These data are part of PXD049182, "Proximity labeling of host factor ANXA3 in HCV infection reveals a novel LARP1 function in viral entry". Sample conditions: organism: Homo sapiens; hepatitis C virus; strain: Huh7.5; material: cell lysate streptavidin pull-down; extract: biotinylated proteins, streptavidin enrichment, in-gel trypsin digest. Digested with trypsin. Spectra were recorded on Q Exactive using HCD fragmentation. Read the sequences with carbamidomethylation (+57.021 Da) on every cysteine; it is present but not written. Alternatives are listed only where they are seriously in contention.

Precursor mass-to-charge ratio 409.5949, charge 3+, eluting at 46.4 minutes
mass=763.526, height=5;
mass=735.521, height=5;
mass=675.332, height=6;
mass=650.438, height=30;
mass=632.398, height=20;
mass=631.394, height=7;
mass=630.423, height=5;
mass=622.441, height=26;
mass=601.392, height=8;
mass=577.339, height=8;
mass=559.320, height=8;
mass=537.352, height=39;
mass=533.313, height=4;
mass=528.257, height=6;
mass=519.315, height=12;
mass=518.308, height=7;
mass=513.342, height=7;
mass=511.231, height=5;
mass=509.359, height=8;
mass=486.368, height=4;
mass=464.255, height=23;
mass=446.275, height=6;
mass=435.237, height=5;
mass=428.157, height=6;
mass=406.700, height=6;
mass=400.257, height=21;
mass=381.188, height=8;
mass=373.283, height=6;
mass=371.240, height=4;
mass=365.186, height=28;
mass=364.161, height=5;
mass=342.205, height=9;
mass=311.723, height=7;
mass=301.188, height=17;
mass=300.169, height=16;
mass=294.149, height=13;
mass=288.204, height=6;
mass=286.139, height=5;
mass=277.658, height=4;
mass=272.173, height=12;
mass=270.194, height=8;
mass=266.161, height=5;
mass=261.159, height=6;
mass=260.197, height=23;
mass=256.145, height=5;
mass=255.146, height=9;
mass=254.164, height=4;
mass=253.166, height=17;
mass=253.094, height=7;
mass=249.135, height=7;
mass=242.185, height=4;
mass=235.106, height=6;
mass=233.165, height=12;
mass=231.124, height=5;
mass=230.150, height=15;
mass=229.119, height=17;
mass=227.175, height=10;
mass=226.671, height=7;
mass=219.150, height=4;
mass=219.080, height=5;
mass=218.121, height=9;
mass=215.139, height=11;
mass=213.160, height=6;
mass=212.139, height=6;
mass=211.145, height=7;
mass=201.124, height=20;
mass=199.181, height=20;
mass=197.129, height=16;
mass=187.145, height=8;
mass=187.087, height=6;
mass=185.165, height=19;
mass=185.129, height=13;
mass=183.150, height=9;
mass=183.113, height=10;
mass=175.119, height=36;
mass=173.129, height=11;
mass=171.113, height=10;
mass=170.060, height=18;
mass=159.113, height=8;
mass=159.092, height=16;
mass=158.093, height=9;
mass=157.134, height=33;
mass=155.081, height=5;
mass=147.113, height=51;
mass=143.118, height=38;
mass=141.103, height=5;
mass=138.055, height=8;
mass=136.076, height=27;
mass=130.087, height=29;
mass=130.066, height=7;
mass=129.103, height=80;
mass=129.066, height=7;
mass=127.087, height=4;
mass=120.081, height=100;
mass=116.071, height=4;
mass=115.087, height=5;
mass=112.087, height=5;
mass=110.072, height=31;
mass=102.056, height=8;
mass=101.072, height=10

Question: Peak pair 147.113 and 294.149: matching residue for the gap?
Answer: Here the gap is 147.036, a match for methionine (M) with oxidation with its residue mass of 147.035.

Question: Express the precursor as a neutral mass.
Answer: 1225.763 Da = 3 × (m/z − 1.00728).

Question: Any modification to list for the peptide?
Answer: Yes, namely oxidation on M10.

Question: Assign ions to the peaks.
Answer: 112.087: R-NH3 immonium; 127.087: b2-NH3++; 129.103: y1-H2O; 130.087: y1-NH3; 147.113: y1; 175.119: b3-H2O++; 230.150: y2-CH4SO; 253.166: b2-NH3; 270.194: b2; 294.149: y2; 301.188: y3-CH4SO; 365.186: y3; 400.257: y4-CH4SO; 464.255: y4; 509.359: a5; 513.342: y5-CH4SO; 537.352: b5; 577.339: y5; 622.441: a6; 650.438: b6; 735.521: a7; 763.526: b7

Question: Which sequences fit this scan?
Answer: LRPLGLLVAM[Oxidation]K
Estimated confidence: very strong, 99%

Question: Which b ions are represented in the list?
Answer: b2, b5, b6 and b7.

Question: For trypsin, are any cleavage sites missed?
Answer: Zero missed sites.